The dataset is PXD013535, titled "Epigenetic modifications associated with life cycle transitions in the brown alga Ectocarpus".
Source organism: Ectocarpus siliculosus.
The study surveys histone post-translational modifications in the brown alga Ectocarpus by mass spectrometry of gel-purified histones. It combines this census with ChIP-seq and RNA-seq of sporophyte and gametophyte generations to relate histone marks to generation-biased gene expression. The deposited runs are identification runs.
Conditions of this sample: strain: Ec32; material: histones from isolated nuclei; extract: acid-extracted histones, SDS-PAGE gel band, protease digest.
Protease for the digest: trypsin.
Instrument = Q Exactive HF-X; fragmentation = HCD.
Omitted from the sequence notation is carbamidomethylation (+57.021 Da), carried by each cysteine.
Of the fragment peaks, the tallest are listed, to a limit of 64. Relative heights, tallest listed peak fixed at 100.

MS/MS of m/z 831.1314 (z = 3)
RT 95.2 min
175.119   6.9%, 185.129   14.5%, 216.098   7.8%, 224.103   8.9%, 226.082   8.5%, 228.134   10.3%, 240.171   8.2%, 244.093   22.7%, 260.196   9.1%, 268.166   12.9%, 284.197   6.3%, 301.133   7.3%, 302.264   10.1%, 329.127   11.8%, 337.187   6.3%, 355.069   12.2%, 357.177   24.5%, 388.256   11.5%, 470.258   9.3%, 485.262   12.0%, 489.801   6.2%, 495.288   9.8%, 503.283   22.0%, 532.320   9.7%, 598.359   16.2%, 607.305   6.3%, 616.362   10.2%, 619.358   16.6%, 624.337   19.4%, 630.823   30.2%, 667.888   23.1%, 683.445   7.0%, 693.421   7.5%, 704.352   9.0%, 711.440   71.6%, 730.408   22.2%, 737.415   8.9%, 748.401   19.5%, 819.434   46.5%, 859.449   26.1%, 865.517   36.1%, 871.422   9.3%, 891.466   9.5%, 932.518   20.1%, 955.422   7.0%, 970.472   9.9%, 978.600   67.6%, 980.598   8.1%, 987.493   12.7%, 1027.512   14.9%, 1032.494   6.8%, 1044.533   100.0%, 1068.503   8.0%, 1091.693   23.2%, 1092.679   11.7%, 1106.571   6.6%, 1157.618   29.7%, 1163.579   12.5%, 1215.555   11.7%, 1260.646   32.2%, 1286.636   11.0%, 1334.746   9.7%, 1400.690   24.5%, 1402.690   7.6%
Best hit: KLQDLLPGIINELGQENLDQLK
Confidence: 0.99
Other contenders: none found
Elemental formula: C110H187N29O36
Mass error: +1.2 ppm
Backbone bonds with an ion: 16 of 21
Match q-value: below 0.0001
Precursor neutral mass: 2490.372 Da
Order not shown by the fragments: K1-D4, P7-G8, L21-K22
Peak identities: 1044.533 = y9; 711.440 = b6; 978.600 = b9; 865.517 = b8; 1157.618 = y10; 859.449 = y7; 1400.690 = y12; 357.177 = int LQD; 1091.693 = b10; 667.888 = b12^2; 244.093 = int QD; 730.408 = y6; 503.283 = y4; 748.401 = y13-18^2; 624.337 = int PGIINE; 598.359 = b5; 1027.512 = y9-17; 268.166 = int LPG; 987.493 = y8; 485.262 = b4; 388.256 = y3; 1286.636 = y11; 228.134 = int IN; 616.362 = y5; 970.472 = y8-17; 1334.746 = b12; 470.258 = int LQDL; 260.196 = y2; 216.098 = int QD-28; 693.421 = b6-18; 683.445 = a6; 284.197 = int GII; 489.801 = b9^2